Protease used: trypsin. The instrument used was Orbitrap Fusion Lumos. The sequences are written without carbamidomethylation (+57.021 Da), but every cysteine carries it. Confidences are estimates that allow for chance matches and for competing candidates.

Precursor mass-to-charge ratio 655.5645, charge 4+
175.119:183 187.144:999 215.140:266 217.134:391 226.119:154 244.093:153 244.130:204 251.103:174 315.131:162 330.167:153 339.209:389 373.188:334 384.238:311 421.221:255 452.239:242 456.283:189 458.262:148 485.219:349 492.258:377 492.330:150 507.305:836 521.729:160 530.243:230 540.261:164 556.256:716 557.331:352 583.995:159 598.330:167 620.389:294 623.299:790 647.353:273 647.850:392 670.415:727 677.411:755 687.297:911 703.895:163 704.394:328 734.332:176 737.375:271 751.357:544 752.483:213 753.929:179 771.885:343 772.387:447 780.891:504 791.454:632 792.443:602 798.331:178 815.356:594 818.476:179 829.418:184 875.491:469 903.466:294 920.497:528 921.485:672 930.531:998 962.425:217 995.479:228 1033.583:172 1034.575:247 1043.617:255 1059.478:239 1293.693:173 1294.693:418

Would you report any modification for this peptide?
Yes, it carries oxidation on M20.

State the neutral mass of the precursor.
2618.229 Da, i.e. (m/z − 1.00728) × 4.

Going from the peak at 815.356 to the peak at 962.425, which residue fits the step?
gap=147.069; residue=phenylalanine (F); residue mass=147.068

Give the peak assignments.
* 687.297 = y5
* 623.299 = y5-CH4SO
* 556.256 = y4
* 815.356 = y6
* 751.357 = y6-CH4SO
* 780.891 = b13^2+
* 772.387 = b13-H2O^2+ isotope
* 492.258 = y4-CH4SO
* 485.219 = y3
* 771.885 = b13-H2O^2+
* 373.188 = int(PFQ)
* 737.375 = b12^2+
* 421.221 = y3-CH4SO
* 1059.478 = y8
* 530.243 = y8^2+
* 995.479 = y8-CH4SO
* 962.425 = y7
* 752.483 = b6
* 829.418 = b14^2+
* 175.119 = y1
* 798.331 = y6-NH3
* 598.330 = b10^2+
* 315.131 = int(AQD)
* 521.729 = y8-NH3^2+
* 492.330 = b4

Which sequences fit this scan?
IKHLFIDEAQDYSPFQMAYM[+15.9949]R
Probability: 0.98
Could also be: n/a